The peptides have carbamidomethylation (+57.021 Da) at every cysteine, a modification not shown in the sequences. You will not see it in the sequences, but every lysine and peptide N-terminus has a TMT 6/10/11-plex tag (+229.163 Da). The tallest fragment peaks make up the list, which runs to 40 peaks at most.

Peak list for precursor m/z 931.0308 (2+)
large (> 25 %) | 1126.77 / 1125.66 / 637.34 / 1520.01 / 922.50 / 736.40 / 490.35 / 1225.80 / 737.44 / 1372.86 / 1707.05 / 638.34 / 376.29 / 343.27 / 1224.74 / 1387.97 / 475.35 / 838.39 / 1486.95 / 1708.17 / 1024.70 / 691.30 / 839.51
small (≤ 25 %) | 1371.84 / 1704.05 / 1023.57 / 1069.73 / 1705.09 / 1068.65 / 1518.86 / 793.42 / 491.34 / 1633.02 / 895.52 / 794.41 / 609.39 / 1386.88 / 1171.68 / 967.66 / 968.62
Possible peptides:
1. LFFVGTEFSEVK: near certain, 99%
Modified residues: only the fixed ones
Chemical formula: C84[13C]8H139N15[15N]2O23
Theoretical neutral mass: 1860.0439 Da
Precursor error: +1.7 ppm
Explained intensity: 53%
Protein: Alpha/beta-glucosidase agdc (PAPYR_7797, A0ABQ8UG69)
Protein positions: 78-89
Taxon: Paratrimastix pyriformis
Neutral mass: 1860.047 Da
Residues whose order the peaks leave open: S9-E10
Explained peaks: 376.29 y(1) | 475.35 y(2) | 691.30 y(4) | 838.39 y(5) | 967.66 y(6) | 1068.65 y(7) | 1125.66 y(8) | 1224.74 y(9) | 1371.84 y(10) | 1518.86 y(11) | 343.27 b(1) | 490.35 b(2) | 637.34 b(3) | 736.40 b(4) | 793.42 b(5) | 1023.57 b(7) | 1386.88 b(10) | 609.39 a(3) | 922.50 p-18^2 | 491.34 b(2) 13C | 638.34 b(3) 13C

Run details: Sample source (organism): Paratrimastix pyriformis. Conditions of this sample: material: cells; tmt channels: differential centrifugation subcellular fractions (LOPIT). Enzyme: trypsin. The instrument in this experiment was Orbitrap Fusion; ions were fragmented by CID. Fragment m/z values are accurate only to about 0.5.